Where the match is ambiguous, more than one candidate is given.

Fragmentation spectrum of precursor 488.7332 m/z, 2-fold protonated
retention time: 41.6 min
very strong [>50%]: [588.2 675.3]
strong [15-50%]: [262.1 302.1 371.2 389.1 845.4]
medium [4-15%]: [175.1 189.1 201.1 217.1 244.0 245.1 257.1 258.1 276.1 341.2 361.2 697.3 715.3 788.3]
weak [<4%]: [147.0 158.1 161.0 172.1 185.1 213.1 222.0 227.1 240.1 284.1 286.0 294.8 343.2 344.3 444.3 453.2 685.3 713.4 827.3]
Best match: MGLSPNDSR [very high, 99%]
Modified residues: none | Matched intensity: 79% | Observed mass: 975.452 Da | Stretches of unproven order: P5-D7
Assigned peaks: 175.1 = y1 +R, 262.1 = y2 +S, 588.2 = y5 +PND, 294.8 = y5 2+, 675.3 = y6 +S, 788.3 = y7 +L, 845.4 = y8 +G, 189.1 = b2 +MG, 302.1 = b3 +L, 389.1 = b4 +S, 715.3 = b7 +PND, 158.1 = y1-NH3, 244.0 = y2-H2O, 827.3 = y8-H2O, 284.1 = b3-H2O, 371.2 = b4-H2O, 697.3 = b7-H2O, 161.0 = a2, 361.2 = a4

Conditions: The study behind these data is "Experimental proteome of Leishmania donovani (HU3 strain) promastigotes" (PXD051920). Species of origin: Leishmania donovani. Conditions of this sample: strain: HU3; material: promastigote cells; time: mid-logarithmic growth phase; medium: RPMI with 10% fetal bovine serum and hemin. Proteins were subjected to digestion with trypsin. MS used: LTQ Orbitrap Velos. Expect fragment mass errors of up to 0.5 m/z.